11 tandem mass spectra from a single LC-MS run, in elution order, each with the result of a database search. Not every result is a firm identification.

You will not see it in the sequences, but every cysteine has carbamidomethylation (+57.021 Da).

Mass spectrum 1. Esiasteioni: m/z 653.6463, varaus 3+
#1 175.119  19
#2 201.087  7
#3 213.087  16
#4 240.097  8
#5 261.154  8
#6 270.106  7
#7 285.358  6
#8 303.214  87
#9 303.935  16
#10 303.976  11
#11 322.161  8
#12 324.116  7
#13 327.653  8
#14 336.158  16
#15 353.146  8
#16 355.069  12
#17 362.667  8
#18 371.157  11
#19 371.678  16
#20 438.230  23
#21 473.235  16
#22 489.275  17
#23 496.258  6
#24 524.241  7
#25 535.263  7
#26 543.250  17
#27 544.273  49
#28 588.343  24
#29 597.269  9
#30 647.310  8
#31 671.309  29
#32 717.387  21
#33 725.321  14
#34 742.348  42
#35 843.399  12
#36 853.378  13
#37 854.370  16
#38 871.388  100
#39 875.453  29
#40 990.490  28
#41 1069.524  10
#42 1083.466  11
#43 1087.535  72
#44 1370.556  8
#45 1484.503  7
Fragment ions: 175.119 = y1+; 535.263 = y9-H2O++; 544.273 = y9++; 647.310 = parent-H2O+++; 671.309 = b6+; 853.378 = b8-H2O+; 871.388 = b8+; 990.490 = y8+; 1069.524 = y9-H2O+; 1087.535 = y9+
What it could be:
1. MVEVDPEAPTEEEKAQR isolated at M+1 [65%]

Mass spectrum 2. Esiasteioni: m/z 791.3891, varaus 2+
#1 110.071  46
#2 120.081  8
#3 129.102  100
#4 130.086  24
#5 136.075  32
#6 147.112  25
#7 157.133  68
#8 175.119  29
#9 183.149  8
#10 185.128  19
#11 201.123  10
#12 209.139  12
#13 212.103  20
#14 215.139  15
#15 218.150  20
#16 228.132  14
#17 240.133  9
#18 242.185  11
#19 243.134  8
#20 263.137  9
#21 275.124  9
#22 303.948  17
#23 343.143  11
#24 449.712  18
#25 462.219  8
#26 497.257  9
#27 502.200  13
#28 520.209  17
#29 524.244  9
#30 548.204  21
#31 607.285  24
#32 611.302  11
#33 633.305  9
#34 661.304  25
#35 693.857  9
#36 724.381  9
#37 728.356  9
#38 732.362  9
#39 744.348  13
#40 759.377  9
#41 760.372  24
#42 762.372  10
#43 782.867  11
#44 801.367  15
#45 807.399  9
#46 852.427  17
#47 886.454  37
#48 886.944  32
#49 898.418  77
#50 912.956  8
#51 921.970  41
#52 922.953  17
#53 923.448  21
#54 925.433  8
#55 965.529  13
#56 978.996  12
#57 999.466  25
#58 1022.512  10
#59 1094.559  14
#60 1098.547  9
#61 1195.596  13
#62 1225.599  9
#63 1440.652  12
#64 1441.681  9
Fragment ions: 110.071 = imm(H); 175.119 = y1+; 228.132 = b2+; 497.257 = y4+; 611.302 = y5+; 724.381 = y6+; 782.867 = parent-NH3++; 852.427 = y7+; 965.529 = y8+; 1094.559 = y9+; 1225.599 = y10+
What it could be:
1. LNEMEIQLNHANR [98%]
Modifications: none; Formula: C65H108N22O22S; Theoretical neutral mass: 1580.7729 Da; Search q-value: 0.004; Order not fixed by the main ion series: L1-N2, H10-N12

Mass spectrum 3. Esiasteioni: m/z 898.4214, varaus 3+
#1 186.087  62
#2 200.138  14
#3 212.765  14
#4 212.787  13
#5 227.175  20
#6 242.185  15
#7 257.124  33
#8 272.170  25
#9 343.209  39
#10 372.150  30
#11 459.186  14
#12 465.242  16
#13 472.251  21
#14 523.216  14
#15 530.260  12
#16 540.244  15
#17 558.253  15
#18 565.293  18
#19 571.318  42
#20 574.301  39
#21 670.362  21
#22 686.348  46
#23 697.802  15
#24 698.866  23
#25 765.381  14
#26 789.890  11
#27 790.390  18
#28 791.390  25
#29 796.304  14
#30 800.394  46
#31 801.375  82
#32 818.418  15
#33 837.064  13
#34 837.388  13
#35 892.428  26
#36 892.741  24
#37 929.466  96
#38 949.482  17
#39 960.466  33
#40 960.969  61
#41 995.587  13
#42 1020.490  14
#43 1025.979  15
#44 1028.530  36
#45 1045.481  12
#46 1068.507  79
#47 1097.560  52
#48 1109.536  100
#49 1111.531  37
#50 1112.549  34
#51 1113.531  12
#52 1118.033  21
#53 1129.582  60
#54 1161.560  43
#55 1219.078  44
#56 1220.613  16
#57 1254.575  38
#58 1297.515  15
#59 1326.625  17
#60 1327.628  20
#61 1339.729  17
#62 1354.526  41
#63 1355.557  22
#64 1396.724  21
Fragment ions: 186.087 = b2+; 257.124 = b3+; 272.170 = y2+; 343.209 = y3+; 372.150 = b4+; 459.186 = b5+; 465.242 = y8++; 472.251 = y4+; 530.260 = a6+; 540.244 = b6-H2O+; 558.253 = b6+; 565.293 = y10++; 571.318 = y5+; 670.362 = y12++; 686.348 = y6+; 698.866 = y13++; 796.304 = b8+; 801.375 = y7+; 892.428 = parent-H2O+++; 892.741 = parent-NH3+++; 929.466 = y8+; 949.482 = y18++; 1028.530 = y9+; 1068.507 = y20++; 1109.536 = y21-NH3++; 1112.549 = y10-NH3+; 1118.033 = y21++; 1129.582 = y10+; 1161.560 = y22++; 1219.078 = y23++; 1254.575 = y24++; 1297.515 = b13+; 1339.729 = y12+; 1354.526 = b14+; 1396.724 = y13+
What it could be:
1. NAADSVSEPSESTGPITVKDDVEAPR, carrying a sodium ion in place of a proton (+21.982 Da) at an undetermined site [90%]
From protein: Titin (Ttn, A2ASS6)

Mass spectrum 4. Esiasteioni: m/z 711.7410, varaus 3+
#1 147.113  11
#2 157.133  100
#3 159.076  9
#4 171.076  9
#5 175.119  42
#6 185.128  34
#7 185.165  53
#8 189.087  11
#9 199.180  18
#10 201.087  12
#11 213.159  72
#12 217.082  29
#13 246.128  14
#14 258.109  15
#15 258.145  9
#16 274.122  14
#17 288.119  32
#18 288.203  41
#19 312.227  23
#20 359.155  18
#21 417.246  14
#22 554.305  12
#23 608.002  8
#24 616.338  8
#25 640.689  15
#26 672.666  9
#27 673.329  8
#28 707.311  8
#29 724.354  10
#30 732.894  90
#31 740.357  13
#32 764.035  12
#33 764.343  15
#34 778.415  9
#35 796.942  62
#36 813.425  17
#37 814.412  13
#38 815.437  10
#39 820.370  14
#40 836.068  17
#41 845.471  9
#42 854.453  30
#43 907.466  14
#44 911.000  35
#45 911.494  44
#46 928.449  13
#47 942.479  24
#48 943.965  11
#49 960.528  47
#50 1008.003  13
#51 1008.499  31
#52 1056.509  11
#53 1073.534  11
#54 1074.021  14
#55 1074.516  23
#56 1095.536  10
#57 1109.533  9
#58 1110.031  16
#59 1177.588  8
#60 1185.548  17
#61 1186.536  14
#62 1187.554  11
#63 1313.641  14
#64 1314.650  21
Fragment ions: 175.119 = y1+; 185.165 = a2+; 213.159 = b2+; 288.203 = y2+; 312.227 = b3+; 417.246 = y3+; 640.689 = y17+++; 732.894 = y13++; 796.942 = y14++; 845.471 = y7+; 854.453 = y15++; 911.000 = y16++; 911.494 = y16++ isotope; 942.479 = y8-H2O+; 960.528 = y17++
What it could be:
1. VLVLDKPGPPRDLEVSEIR isolated at M+1 [99%]
Modifications: none; Formula: C95H162N26O29; Theoretical neutral mass: 2131.2001 Da; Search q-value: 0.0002; From protein: Titin (Ttn, A2ASS6); Order not fixed by the main ion series: V1-L2, P7-D12, L13-S16

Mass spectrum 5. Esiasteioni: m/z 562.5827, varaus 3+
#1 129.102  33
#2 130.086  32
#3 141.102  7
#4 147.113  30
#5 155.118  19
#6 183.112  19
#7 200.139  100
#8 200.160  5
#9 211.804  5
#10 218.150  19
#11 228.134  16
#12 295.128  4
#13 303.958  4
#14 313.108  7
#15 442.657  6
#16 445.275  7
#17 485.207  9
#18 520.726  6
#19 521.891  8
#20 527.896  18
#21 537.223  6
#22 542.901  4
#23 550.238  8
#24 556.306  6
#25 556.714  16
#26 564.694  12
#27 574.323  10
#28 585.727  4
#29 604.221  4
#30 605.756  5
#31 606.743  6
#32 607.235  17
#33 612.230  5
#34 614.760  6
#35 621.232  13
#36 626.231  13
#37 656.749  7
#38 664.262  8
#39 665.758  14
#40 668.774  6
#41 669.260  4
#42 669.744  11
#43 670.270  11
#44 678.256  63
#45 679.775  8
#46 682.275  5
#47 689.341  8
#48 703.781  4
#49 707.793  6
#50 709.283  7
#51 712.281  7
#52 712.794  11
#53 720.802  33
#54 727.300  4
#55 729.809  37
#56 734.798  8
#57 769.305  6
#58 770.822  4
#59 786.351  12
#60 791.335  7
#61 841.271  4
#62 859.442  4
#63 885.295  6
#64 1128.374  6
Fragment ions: 129.102 = y1-H2O+; 130.086 = y1-NH3+; 147.113 = y1+; 200.139 = a2+; 218.150 = y2+; 228.134 = b2+; 445.275 = y4+; 550.238 = y10++; 556.306 = y5-H2O+; 574.323 = y5+; 605.756 = y11-H2O++; 614.760 = y11++; 670.270 = y12-H2O++; 709.283 = y6-H2O+; 720.802 = y13-H2O++; 727.300 = y6+; 729.809 = y13++; 786.351 = y14++
What it could be:
1. NLTEEMAGLDENIAK with a calcium ion in place of two protons (+37.947 Da); the site is not settled [90%]

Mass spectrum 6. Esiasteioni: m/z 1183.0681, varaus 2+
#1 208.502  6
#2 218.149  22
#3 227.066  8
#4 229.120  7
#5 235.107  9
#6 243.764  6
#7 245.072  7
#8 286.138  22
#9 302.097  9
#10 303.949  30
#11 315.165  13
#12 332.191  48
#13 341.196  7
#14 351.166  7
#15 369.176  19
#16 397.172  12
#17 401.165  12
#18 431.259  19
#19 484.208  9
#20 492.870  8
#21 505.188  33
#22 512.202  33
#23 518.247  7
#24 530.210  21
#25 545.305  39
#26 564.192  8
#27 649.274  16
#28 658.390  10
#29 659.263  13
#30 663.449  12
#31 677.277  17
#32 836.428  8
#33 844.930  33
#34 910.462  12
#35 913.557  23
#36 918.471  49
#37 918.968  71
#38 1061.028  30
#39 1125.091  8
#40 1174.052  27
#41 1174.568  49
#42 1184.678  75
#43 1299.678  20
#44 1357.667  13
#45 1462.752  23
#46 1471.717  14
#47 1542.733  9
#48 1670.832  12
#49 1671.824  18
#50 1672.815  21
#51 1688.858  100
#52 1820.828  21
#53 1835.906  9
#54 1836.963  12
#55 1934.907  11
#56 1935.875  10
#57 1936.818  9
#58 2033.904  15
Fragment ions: 218.149 = y2+; 227.066 = b2-H2O+; 229.120 = internal LD; 245.072 = b2+; 286.138 = internal DGL; 302.097 = b3+; 315.165 = y3-NH3+; 332.191 = y3+; 397.172 = b4-H2O+; 401.165 = internal DGLD; 431.259 = y4+; 505.188 = internal PEYD; 512.202 = b5-H2O+; 530.210 = b5+; 545.305 = y5+; 658.390 = y6+; 659.263 = b6-H2O+; 677.277 = b6+; 836.428 = y15-NH3++; 844.930 = y15++; 913.557 = y8+; 918.471 = y16++; 918.968 = y16++ isotope; 1061.028 = y19++; 1174.052 = parent-H2O++; 1174.568 = parent-NH3++; 1184.678 = y11+; 1299.678 = y12+; 1462.752 = y13+; 1670.832 = y15-H2O+; 1671.824 = y15-NH3+; 1672.815 = y15-NH3+ isotope; 1688.858 = y15+; 1820.828 = b16+; 1835.906 = y16+; 1934.907 = b17+
What it could be:
1. EDGLDFPEYDGVDRVINVNAK [99%]
Modifications: none; Formula: C103H157N27O37; Theoretical neutral mass: 2364.1234 Da; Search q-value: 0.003; From protein: Calsequestrin-1 (Casq1, O09165); Order not fixed by the main ion series: E1-D2, L4-D5, P7-E8, G11-D13, R14-V15, A20-K21

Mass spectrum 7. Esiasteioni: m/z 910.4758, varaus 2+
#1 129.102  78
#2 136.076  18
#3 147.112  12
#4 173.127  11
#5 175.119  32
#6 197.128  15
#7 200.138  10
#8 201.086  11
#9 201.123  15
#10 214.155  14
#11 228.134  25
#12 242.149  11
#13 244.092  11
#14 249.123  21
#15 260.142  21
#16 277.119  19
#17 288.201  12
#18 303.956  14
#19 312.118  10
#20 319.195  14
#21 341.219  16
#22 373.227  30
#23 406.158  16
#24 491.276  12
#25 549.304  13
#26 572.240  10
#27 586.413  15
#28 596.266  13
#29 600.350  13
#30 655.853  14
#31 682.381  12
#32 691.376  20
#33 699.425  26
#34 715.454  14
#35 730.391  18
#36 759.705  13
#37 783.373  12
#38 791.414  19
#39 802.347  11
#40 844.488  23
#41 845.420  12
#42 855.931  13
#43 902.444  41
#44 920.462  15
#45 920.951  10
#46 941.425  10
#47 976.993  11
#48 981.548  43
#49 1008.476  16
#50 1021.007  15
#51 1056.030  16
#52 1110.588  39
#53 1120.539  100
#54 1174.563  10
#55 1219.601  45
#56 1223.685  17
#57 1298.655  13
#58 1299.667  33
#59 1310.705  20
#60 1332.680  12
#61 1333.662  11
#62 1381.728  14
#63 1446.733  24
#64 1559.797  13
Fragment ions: 129.102 = y1-H2O+; 147.112 = y1+; 200.138 = y2-H2O+; 201.123 = y2-NH3+; 260.142 = b2+; 319.195 = y3+; 341.219 = internal INI; 373.227 = b3+; 549.304 = y5+; 572.240 = internal PDMVE; 600.350 = b5+; 699.425 = b6+; 1120.539 = y10+; 1219.601 = y11+; 1332.680 = y12+; 1446.733 = y13+; 1559.797 = y14+
What it could be:
1. MKINIVPDMVEMVTAK isolated at M+1 [99%]
Modifications: none; Formula: C79H139N19O23S3; Theoretical neutral mass: 1817.9453 Da; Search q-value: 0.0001; From protein: Nebulin (Neb, A0A571BF58); Order not fixed by the main ion series: M1-K2, P7-E11, M12-V13, T14-A15

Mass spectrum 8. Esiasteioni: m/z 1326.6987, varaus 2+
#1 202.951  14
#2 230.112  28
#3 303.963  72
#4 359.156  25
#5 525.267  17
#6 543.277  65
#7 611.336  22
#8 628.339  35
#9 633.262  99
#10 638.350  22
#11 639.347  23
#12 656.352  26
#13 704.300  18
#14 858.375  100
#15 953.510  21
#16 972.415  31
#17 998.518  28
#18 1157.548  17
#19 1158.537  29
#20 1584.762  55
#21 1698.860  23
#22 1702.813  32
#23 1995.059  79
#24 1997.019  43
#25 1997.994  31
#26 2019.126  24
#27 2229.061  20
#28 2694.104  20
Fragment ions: 230.112 = internal TQ; 359.156 = internal TQE; 525.267 = b5-H2O+; 543.277 = b5+; 633.262 = y5+; 638.350 = b6-H2O+; 639.347 = b6-NH3+; 656.352 = b6+; 704.300 = y6+; 858.375 = y8+; 972.415 = y9+; 1157.548 = y11+; 1584.762 = y16+; 1995.059 = y20+
What it could be:
1. AITQELPSLLGSIGLGKNPGAPNCDK isolated at M+2 [90%]
Modifications: only the fixed ones; Formula: C114H192N32O38S; Theoretical neutral mass: 2649.3796 Da; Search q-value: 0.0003; From protein: Sarcalumenin (Srl, Q7TQ48); Order not fixed by the main ion series: A1-E5, P7-L10, G11-L15, G16-K17, P19-G20, P22-K26

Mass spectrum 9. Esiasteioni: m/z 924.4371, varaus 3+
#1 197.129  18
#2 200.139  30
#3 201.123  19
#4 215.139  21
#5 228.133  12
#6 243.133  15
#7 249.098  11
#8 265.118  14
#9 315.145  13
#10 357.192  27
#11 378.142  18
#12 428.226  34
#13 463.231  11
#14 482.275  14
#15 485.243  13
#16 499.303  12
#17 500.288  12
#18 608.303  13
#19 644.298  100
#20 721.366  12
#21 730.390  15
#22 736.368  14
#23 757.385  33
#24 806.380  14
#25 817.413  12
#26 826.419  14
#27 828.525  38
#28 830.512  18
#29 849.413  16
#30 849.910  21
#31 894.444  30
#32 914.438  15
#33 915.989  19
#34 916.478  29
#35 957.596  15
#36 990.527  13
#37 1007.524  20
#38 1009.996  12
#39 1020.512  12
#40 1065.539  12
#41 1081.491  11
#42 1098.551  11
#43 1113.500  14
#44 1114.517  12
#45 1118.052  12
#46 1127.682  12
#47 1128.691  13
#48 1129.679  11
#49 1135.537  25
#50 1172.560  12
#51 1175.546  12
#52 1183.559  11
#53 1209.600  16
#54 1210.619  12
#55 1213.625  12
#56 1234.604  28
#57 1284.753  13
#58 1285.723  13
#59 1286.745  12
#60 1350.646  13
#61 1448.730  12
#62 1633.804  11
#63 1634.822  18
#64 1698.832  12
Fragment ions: 265.118 = y4-H2O++; 315.145 = internal GWA; 357.192 = b3+; 428.226 = b4+; 644.298 = y5+; 757.385 = y6+; 817.413 = y14-CH4SO++; 849.413 = y14++; 849.910 = y14++ isotope; 894.444 = y7+; 1007.524 = y8+; 1113.500 = y18-NH3++; 1209.600 = y10+
What it could be:
1. LGWAVQCQEPLMM(ox)MALHIPEENR isolated at M+2 [50%]
2. LGWAVQCQEPLM(ox)MMALHIPEENR isolated at M+2 [30%]
These differ only in where the modification sits.
From protein: Ryanodine receptor 1 (Ryr1, E9PZQ0)

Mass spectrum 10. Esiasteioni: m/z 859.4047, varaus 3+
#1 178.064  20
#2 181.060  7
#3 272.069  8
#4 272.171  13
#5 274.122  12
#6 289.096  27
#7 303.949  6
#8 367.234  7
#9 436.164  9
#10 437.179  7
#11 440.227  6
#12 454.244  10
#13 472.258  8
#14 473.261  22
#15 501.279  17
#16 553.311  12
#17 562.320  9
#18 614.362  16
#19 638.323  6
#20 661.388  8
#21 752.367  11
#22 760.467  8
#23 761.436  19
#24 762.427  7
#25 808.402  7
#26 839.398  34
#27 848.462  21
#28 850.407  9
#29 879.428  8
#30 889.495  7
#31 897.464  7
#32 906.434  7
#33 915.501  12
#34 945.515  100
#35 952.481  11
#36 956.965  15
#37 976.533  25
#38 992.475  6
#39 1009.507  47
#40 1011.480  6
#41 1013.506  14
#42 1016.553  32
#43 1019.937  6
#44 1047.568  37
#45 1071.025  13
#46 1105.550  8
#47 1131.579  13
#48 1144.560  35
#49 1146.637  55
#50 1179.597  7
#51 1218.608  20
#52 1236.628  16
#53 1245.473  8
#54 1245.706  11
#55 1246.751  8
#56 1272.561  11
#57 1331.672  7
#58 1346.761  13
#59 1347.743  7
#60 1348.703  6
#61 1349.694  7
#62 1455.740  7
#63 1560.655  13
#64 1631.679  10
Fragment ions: 272.069 = b2-NH3+; 272.171 = y2+; 289.096 = b2+; 436.164 = b3+; 473.261 = y8++; 501.279 = y4+; 614.362 = y5+; 761.436 = y6+; 848.462 = y7+; 906.434 = y16++; 945.515 = y8+; 956.965 = y17++; 1013.506 = y18++; 1016.553 = y9+; 1071.025 = y19++; 1131.579 = y10+; 1144.560 = y20++; 1218.608 = y11+; 1560.655 = b13+; 1631.679 = b14+
What it could be:
1. CQFDLTLSEELSDAPSFITQPR plus a sodium ion in place of a proton (+21.982 Da), site not determined [90%]
From protein: Titin (Ttn, A2ASS6)

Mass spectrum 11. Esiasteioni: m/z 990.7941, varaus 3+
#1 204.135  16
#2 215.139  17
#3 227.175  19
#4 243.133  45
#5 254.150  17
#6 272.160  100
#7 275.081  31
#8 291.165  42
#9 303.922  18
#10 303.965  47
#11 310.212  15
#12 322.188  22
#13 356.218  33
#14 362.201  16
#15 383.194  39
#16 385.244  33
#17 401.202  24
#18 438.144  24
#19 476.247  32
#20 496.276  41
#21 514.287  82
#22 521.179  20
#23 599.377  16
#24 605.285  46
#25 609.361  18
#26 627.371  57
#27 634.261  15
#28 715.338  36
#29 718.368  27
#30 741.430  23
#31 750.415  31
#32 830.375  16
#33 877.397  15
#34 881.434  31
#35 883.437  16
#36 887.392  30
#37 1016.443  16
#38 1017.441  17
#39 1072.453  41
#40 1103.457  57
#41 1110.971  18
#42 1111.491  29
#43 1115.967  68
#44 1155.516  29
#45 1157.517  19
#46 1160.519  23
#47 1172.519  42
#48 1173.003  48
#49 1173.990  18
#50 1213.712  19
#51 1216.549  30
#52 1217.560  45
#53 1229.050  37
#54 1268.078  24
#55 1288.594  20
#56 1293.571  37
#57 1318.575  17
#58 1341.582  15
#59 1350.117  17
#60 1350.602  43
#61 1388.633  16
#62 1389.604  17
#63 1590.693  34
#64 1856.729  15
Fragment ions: 204.135 = y2+; 215.139 = internal LE-CO; 227.175 = internal IL; 243.133 = internal LE; 254.150 = b3-H2O+; 272.160 = b3+; 275.081 = internal NC; 291.165 = y3+; 356.218 = internal ILE; 362.201 = y4+; 385.244 = b4+; 438.144 = internal YNC; 476.247 = y5+; 496.276 = b5-H2O+; 514.287 = b5+; 599.377 = a6+; 605.285 = y6+; 609.361 = b6-H2O+; 627.371 = b6+; 718.368 = y7+; 881.434 = y8+; 1072.453 = y19++; 1115.967 = y20++; 1155.516 = y10+; 1172.519 = y21++; 1229.050 = y22++; 1293.571 = y23++; 1318.575 = y11+; 1341.582 = y24-NH3++; 1350.117 = y24++; 1590.693 = y14+; 1856.729 = y16+
What it could be:
1. SAILEILSSTVEDSGQYNCYIENASGK and a sodium ion in place of a proton (+21.982 Da), position not fixed by the fragments [90%]
From protein: Titin (Ttn, A2ASS6)

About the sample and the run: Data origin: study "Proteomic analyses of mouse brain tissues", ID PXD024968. The specimen is from Mus musculus. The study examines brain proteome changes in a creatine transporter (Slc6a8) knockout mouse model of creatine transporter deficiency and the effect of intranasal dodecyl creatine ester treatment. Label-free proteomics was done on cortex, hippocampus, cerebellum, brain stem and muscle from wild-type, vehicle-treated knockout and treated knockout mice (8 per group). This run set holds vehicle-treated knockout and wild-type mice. Proteins were digested with trypsin. Data were collected with HCD fragmentation on Q Exactive HF.